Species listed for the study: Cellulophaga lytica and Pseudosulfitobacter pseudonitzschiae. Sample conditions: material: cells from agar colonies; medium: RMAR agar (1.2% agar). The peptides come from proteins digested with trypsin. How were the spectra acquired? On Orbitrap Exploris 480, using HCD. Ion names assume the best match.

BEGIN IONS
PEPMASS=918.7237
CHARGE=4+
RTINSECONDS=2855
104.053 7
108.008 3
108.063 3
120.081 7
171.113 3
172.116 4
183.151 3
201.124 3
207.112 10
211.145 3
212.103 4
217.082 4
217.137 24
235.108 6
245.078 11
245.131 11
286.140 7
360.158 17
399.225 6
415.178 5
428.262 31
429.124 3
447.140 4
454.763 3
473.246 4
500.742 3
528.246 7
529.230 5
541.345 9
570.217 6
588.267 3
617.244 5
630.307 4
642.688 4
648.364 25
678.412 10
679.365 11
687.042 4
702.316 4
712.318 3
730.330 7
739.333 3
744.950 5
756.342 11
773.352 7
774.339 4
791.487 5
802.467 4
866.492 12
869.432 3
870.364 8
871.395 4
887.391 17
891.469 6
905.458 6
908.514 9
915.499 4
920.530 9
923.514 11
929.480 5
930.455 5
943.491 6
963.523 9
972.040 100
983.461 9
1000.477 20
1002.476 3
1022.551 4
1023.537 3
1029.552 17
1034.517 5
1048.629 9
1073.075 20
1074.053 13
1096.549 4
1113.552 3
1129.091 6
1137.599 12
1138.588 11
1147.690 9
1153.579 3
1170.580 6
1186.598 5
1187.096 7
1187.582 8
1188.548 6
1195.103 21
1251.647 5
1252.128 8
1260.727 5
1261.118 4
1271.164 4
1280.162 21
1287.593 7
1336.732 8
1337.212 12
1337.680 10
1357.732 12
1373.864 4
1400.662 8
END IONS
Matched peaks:
| m/z | ion |
|---|---|
| 428.262 | y4 |
| 541.345 | y5 +L |
| 678.412 | y6 +H |
| 791.487 | y7 +L |
| 920.530 | y8 +E |
| 1048.629 | y9 +K |
| 1147.690 | y10 +V |
| 1373.864 | y12 +II |
| 744.950 | y13²⁺ +D |
| 802.467 | y14²⁺ +D |
| 866.492 | y16²⁺ +GA |
| 923.514 | y17²⁺ +N |
| 972.040 | y18²⁺ +P |
| 648.364 | y18³⁺ |
| 1029.552 | y19²⁺ +D |
| 1073.075 | y20²⁺ +S |
| 1137.599 | y21²⁺ +E |
| 1195.103 | y22²⁺ +D |
| 1251.647 | y23²⁺ +L |
| 1280.162 | y24²⁺ +G |
| 891.469 | y25³⁺ +L |
| 245.131 | b2 +MI |
| 360.158 | b3 +D |
| 473.246 | b4 +I |
| 588.267 | b5 +D |
| 702.316 | b6 +N |
| 773.352 | b7 +A |
| 887.391 | b8 +N |
| 1000.477 | b9 +I |
| 1113.552 | b10 +L |
| 1170.580 | b11 +G |
| 963.523 | y18-NH3²⁺ |
| 1129.091 | y21-NH3²⁺ |
| 1186.598 | y22-NH3²⁺ |
| 1271.164 | y24-H2O²⁺ |
| 870.364 | b8-NH3 |
| 983.461 | b9-NH3 |
| 1096.549 | b10-NH3 |
| 217.137 | a2 |
| 171.113 | internal LG |
| 183.151 | internal LP-CO |
| 211.145 | internal LP |
| 212.103 | internal PN |
| 217.082 | internal ES |
| 245.078 | internal DE |
| 286.140 | internal GLD |
| 399.225 | internal LGLD |
| 447.140 | internal DESD |
| 570.217 | internal PNGADD |
| 104.053 | imm(M) |
| 1187.096 | y22-NH3²⁺ isotope |
Best candidate: MIDIDNANILGLDESDPNGADDIIVKELHLPVGR
How sure: 99%
Not ruled out: none
Mods: none
Elemental formula: C158H259N43O55S
Calculated monoisotopic mass: 3670.8512 Da
Precursor mass error: +3.9 ppm
Bonds covered: 27 of 33
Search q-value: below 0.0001
Source protein: Cytochrome c oxidase subunit 2 (Celly_1862, F0RCI8)
Location: 194-227
Taxon: Cellulophaga lytica
Residues the ladder does not order: M1-I2, G19-A20, P31-R34